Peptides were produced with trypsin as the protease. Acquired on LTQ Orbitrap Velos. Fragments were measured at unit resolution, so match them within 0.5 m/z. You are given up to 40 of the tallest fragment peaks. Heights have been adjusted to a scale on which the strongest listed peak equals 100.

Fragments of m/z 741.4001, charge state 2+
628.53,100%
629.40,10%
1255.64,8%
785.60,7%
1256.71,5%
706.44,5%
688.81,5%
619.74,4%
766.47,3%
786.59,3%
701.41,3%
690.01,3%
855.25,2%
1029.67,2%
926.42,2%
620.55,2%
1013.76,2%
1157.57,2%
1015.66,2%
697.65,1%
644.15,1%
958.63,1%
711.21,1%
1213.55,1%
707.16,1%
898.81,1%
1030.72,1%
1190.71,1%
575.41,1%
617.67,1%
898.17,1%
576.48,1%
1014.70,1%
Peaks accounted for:
y7	785.60
y6	688.81
a8	766.47
y7 isotope	786.59
Interpretation: GPNAEDLPLSLVTR
Estimated probability: 0.90
Formula: C64H108N18O22 | Share of listed intensity explained: 10% | Bond coverage: 2 of 13 | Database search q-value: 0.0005